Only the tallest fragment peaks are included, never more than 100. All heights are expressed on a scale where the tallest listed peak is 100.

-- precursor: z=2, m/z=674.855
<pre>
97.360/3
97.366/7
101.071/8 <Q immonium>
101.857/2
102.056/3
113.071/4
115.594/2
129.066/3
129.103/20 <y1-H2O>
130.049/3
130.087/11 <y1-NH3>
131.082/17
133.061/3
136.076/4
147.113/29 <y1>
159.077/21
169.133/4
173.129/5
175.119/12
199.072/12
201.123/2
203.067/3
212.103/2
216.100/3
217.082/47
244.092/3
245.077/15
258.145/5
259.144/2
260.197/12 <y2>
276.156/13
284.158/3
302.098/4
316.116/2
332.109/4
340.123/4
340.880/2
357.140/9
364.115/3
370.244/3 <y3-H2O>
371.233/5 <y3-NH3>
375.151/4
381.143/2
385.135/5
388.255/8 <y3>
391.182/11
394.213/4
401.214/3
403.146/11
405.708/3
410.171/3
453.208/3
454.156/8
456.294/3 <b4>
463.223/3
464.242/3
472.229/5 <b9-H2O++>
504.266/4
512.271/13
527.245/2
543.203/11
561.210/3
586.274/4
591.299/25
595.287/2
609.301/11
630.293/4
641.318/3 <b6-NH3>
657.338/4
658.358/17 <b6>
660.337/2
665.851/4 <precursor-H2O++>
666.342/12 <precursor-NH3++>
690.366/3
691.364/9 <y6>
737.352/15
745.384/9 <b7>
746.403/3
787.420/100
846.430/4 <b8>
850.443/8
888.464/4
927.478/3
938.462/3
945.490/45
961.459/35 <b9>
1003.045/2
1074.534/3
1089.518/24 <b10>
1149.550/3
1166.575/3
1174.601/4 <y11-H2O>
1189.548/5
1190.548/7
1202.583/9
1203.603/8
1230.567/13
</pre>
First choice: RVSLSDSTDQLK (confident)
Molecular formula: C55H97N17O22 | Intensity explained: 27% | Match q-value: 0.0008 | Species: Paracoccus denitrificans | Neutral mass: 1347.695 Da | Termini: one end was not made by the enzyme

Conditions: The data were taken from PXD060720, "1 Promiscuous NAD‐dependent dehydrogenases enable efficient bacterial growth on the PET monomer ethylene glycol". This one is from Paracoccus denitrificans SD1. Sample conditions: material: cells. Proteolysis: trypsin. The peptide ions were fragmented by HCD; the mass spectrometer was Orbitrap Exploris 480.